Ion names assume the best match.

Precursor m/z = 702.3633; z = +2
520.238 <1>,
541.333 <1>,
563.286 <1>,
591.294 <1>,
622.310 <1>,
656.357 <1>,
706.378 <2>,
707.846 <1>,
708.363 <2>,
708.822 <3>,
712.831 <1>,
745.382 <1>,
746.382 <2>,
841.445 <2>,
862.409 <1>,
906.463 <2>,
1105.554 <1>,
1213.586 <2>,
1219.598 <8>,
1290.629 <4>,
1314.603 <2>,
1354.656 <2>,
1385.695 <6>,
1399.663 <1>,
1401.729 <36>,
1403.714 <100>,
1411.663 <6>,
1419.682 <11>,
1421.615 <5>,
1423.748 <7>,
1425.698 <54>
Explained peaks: y5 (591.29), y7 +HL (841.45), y9 +TY (1105.55), y10 +N (1219.60), y11 +A (1290.63), b5 (563.29), prec (1403.71)
Peptide candidates: {"IANTYHLTEVDK": "90%"}
Matched intensity: 44%; Backbone bonds with an ion: 5 of 11; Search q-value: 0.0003; From protein: Kelch-like protein 13 (Klhl13, Q80TF4); Position in protein: 201-212; Taxon: Mus musculus; Measured neutral mass: 1402.712 Da

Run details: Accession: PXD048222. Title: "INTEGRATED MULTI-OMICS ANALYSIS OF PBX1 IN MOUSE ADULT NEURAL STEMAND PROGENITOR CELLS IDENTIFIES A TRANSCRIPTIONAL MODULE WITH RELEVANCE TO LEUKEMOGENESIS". Taxon: Mus musculus. The protease here was trypsin. MS used: timsTOF Pro 2. Peaks come from MaxQuant's processed lists, in which most multiply charged fragments are given as 1+.